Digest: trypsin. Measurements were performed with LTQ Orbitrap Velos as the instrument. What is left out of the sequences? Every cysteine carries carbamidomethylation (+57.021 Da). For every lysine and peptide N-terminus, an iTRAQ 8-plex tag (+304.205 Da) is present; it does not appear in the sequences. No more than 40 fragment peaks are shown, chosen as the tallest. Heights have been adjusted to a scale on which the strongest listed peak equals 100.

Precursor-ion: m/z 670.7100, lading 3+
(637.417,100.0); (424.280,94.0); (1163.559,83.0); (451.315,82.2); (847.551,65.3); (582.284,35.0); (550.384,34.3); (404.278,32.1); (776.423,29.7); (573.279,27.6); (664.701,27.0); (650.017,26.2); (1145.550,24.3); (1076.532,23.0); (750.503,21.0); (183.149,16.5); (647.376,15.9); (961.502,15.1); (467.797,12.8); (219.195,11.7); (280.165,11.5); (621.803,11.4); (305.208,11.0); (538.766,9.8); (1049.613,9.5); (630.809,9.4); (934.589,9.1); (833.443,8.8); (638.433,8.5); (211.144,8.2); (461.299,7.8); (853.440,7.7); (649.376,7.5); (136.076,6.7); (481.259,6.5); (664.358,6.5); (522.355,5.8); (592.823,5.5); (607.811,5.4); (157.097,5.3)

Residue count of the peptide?
13 residues in total.

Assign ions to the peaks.
451.315 y1; 550.384 y2; 637.417 y3; 750.503 y4; 847.551 y5; 424.280 y5(2+); 934.589 y6; 467.797 y6(2+); 1049.613 y7; 404.278 b1; 461.299 b2; 647.376 b3; 776.423 b4; 833.443 b5; 961.502 b6; 1076.532 b7; 1163.559 b8; 1145.550 b8-H2O; 664.701 precursor-H2O(3+); 183.149 internal PI-CO; 211.144 internal PI

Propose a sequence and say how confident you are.
VGWEGQDSPISVK
Reliability: 99%

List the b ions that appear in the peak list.
b1, b2, b3, b4, b5, b6, b7 and b8.